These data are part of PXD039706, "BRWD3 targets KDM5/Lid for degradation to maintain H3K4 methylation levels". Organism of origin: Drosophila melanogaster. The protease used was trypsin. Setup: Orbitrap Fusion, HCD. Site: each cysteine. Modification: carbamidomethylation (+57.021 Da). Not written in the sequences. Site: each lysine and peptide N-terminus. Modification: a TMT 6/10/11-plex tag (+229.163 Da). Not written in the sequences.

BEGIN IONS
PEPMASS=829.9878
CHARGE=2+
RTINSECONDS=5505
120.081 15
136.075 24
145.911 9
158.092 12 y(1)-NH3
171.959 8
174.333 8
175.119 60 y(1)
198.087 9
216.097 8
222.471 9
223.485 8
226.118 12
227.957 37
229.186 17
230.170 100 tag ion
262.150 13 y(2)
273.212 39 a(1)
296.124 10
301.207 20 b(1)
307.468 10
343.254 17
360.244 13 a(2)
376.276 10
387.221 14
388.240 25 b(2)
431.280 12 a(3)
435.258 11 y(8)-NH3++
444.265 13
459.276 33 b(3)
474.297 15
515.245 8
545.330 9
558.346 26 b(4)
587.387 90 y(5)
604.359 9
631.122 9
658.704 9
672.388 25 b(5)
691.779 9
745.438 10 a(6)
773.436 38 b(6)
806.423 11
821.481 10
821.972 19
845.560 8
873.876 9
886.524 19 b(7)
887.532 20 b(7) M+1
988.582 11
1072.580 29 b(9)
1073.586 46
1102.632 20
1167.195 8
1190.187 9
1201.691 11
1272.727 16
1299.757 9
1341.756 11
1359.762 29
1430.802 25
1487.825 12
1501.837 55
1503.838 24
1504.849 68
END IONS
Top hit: ASAVNTLADLLVSR
Reliability: very strong, 99%
Mods: only the fixed ones
Chemical formula: C69[13C]4H128N19[15N]O23
Calculated monoisotopic mass: 1657.9566 Da
Bonds covered: 10 of 13
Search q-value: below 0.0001
Protein match: Delta-1-pyrroline-5-carboxylate synthase (P5CS, Q9VNW6)
Protein's organism: Drosophila melanogaster
Neutral mass: 1657.961 Da
Order not fixed by the main ion series: A8-D9, L10-V12